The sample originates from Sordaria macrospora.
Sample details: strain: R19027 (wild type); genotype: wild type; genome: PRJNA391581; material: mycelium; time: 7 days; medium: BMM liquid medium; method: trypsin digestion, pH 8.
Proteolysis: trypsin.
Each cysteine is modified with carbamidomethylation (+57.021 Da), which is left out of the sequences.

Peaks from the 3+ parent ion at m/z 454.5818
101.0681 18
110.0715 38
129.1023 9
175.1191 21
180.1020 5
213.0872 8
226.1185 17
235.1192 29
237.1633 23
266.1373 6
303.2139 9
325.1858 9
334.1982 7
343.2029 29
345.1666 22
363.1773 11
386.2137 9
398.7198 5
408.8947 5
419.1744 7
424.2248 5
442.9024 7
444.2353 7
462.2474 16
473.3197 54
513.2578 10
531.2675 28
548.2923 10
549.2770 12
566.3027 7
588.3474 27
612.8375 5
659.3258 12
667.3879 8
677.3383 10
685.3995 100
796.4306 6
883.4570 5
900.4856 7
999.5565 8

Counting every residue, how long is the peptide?
Residue count: 12.

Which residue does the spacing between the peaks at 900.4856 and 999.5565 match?
The gap comes to 99.0709. The residue that fits is valine (V), residue mass 99.0684.

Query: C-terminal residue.
Arginine [R].

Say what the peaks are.
ion	m/z
y1 +R	175.1191
y2 +K	303.2139
y4 +GL	473.3197
y4²⁺	237.1633
y5 +D	588.3474
y6 +P	685.3995
y6²⁺	343.2029
y8 +SQ	900.4856
y9 +V	999.5565
y11²⁺ +PQ	612.8375
y11³⁺	408.8947
b2 +HP	235.1192
b3 +Q	363.1773
b4 +V	462.2474
b5 +S	549.2770
b6 +Q	677.3383
y6-H2O	667.3879
y6-H2O²⁺	334.1982
y7-NH3	796.4306
y7-NH3²⁺	398.7198
y8-NH3	883.4570
b3-H2O	345.1666
b4-H2O	444.2353
b5-H2O	531.2675
b5-H2O²⁺	266.1373
b6-H2O	659.3258
internal PD	213.0872
internal PQ	226.1185
internal PQV	325.1858
imm(H)	110.0715

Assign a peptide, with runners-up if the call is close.
HPQVSQPDGLKR, very strong, 99%